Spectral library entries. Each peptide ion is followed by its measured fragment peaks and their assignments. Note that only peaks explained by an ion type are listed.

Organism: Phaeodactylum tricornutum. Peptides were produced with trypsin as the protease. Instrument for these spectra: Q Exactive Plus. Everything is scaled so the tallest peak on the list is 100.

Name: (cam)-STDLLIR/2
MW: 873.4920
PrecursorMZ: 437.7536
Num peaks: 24
74.061 14 Imm-T
86.097 76 Imm-L/I
88.040 5 Imm-D
112.087 5 Imm-R-NH3
117.066 96 a1
158.092 11 y1-NH3
175.119 71 y1
199.180 7 int(LL-CO)
201.122 6 int(DL-CO)
218.113 11 a2
227.175 8 int(LL)
228.097 13 b2-H2O
229.117 11 int(DL)
246.108 6 b2
271.175 17 y2-NH3
288.202 30 y2
330.166 5 int(TDL)
342.202 9 int(DLL)
361.135 9 b3
384.259 5 y3-NH3
401.286 44 y3
514.370 69 y4
629.396 100 y5
730.444 21 y6
Confidence: strong

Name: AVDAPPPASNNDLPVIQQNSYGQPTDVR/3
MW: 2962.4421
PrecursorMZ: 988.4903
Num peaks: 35
211.143 19 int(LP)
242.148 16 int(IQ)
274.186 100 y2
286.138 49 b3
310.210 6 int(LPV)
314.133 5 int(PTD)
329.181 6 a4
357.176 20 b4
363.200 5 int(APPP)
370.206 4 int(IQQ)
389.211 8 y3
438.269 6 int(PVIQ)
454.229 12 b5
566.328 5 int(PVIQQ)
570.280 5 y5-NH3
587.311 82 y5
687.824 6 y12-H2O^2
715.367 6 y6
772.394 53 y7
935.454 33 y8
1022.484 44 y9
1119.510 5 y10-NH3
1136.528 40 y10
1149.503 6 b12
1255.609 4 y23^2
1262.595 17 b13
1264.583 34 y11
1304.141 7 y24^2
1304.645 13 y24^2 13C
1375.625 18 y12-NH3
1392.656 28 y12
1458.709 7 b15
1505.732 17 y13
1684.814 6 y15-NH3
1701.838 19 y15
Confidence: very strong

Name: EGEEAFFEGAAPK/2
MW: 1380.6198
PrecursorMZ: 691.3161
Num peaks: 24
102.055 45 a1
120.081 100 Imm-F
129.102 76 y1-H2O
130.086 18 y1-NH3
141.102 9 int(AP-CO)
147.112 32 y1
159.075 34 a2
169.060 21 b2-H2O
169.097 14 int(AP)
187.071 63 b2
226.154 12 y2-H2O
241.081 18 int(EE-H2O)
244.165 48 y2
259.090 9 int(EE)
297.152 8 int(GAAP)
298.103 25 b3-H2O
315.199 16 y3
316.114 10 b3
427.142 11 b4-H2O
443.260 15 y5
572.300 14 y6
719.374 42 y7
866.439 25 y8
937.472 16 y9
Confidence: very strong